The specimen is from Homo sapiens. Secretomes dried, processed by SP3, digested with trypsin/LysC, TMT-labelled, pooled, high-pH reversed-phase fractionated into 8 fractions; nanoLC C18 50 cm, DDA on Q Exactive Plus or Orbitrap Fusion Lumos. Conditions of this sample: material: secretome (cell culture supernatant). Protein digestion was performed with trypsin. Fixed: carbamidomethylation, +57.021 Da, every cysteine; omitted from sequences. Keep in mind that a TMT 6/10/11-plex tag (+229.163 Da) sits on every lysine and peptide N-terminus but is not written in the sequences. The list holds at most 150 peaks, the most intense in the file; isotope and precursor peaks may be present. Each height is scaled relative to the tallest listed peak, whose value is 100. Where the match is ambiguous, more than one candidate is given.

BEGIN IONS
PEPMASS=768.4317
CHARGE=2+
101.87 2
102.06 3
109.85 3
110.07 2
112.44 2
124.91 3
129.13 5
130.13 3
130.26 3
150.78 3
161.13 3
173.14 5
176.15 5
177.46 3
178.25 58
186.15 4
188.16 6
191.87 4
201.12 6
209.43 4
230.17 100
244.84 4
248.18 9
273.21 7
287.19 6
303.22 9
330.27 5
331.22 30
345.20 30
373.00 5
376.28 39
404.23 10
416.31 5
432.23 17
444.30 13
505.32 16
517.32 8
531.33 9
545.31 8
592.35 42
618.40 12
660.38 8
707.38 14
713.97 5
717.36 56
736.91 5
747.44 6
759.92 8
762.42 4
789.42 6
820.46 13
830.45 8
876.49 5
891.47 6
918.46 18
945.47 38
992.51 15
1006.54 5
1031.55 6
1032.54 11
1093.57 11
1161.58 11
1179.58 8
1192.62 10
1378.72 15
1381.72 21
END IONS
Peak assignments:
ion	m/z
y1 +K	376.28
y2 +E	505.32
y3 +I	618.40
y4 +E	747.44
y5 +E	876.49
b1 +T	331.22
b2 +L	444.30
b3 +S	531.33
b4 +E	660.38
b5 +E	789.42
b6 +E	918.46
b7 +I	1031.55
a1	303.22
a2	416.31
parent-NH3^2+	759.92
immonium E	102.06
whole tag	230.17
tag reporter	129.13
tag reporter	130.13
Potential peptides:
#1 TLSEEEIEK, almost certain, 99%
Modifications: only the fixed ones; Precursor error: -0.5 ppm; Share of listed intensity explained: 36%; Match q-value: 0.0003; Neutral mass: 1534.849 Da; Order not fixed by the main ion series: none